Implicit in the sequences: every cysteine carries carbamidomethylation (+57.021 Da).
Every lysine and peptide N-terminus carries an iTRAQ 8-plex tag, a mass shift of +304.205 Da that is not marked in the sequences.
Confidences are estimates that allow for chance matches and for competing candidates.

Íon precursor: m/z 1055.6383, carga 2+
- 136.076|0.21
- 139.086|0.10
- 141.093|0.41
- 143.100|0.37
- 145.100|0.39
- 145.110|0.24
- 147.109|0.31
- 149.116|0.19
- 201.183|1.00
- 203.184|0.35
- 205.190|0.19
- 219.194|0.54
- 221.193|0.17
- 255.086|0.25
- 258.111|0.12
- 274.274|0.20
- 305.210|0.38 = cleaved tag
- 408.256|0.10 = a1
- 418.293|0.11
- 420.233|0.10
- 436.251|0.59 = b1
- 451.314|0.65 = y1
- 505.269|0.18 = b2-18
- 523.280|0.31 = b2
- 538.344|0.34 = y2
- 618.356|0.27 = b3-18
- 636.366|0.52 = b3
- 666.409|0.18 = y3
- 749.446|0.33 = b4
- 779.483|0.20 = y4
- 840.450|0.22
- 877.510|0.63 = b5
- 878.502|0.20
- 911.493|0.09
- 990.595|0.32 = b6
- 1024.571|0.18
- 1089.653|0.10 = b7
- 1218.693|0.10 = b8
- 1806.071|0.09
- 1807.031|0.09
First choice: MSLLQLVEILQSK
Reliability: secure, 99%
Alternatives: none
Monoisotopic mass: 2109.2693 Da | Intensity explained: 46% | Backbone bonds with an ion: 12 of 12 | Source protein: Unconventional myosin-Ic (MYO1C, O00159) | Location: 606-618 | Species: Homo sapiens | Precursor neutral mass: 2109.262 Da

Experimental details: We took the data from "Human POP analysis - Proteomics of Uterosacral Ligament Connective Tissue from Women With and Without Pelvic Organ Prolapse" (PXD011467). Organism: Homo sapiens. Sample conditions: material: uterosacral ligament connective tissue. For digestion, trypsin was used. Mass spectrometer used: Q Exactive.